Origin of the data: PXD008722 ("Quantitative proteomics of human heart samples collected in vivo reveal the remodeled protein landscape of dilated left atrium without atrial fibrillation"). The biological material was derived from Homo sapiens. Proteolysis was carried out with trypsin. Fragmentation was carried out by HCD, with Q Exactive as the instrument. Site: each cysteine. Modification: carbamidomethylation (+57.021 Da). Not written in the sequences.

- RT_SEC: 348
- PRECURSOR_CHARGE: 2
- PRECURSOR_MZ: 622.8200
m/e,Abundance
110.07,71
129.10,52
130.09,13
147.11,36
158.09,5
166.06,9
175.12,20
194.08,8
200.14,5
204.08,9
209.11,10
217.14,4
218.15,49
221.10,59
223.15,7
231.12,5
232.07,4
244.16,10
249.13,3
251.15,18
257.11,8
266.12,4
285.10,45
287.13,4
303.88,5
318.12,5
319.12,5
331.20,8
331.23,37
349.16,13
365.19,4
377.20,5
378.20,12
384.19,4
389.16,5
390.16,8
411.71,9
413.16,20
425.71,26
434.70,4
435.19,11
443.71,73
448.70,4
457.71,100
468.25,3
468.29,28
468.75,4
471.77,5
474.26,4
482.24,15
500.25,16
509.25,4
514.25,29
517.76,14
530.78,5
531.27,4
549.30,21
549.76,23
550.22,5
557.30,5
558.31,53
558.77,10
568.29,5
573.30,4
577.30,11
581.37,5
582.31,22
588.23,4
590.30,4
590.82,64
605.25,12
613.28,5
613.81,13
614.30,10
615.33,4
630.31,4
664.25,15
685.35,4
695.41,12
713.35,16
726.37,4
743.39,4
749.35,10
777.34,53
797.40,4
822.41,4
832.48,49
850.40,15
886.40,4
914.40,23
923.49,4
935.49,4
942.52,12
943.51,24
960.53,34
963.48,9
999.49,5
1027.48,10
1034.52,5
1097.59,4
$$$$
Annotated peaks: 147.11 = y1; 218.15 = y2; 331.23 = y3; 468.29 = y4; 581.37 = y5; 695.41 = y6; 832.48 = y7; 960.53 = y8; 1097.59 = y9; 549.30 = y9^2; 285.10 = b2; 413.16 = b3; 550.22 = b4; 664.25 = b5; 777.34 = b6; 914.40 = b7; 457.71 = b7^2; 1027.48 = b8; 514.25 = b8^2; 549.76 = b9^2; 129.10 = y1-H2O; 130.09 = y1-NH3; 200.14 = y2-H2O; 943.51 = y8-NH3; 221.10 = b2-CH4SO; 349.16 = b3-CH4SO; 713.35 = b6-CH4SO; 448.70 = b7-H2O^2; 963.48 = b8-CH4SO; 257.11 = a2; 749.35 = a6; 886.40 = a7; 999.49 = a8; 590.82 = precursor-CH4SO^2; 613.81 = precursor-H2O^2; 614.30 = precursor-NH3^2; 223.15 = int(IH-CO); 251.15 = int(IH); 266.12 = int(HQ); 365.19 = int(HNI); 110.07 = immonium H
Top hit: M[Oxidation]HQHNIHLAK - almost certain, 99%
PTMs: oxidation on M1
Calculated monoisotopic mass: 1243.6244 Da
Error: +0.8 ppm
Intensity explained: 65%
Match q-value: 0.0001
Protein match: Nicotinamide/nicotinic acid mononucleotide adenylyltransferase 3 (NMNAT3, Q96T66)
Location: 184-193
Precursor neutral mass: 1243.625 Da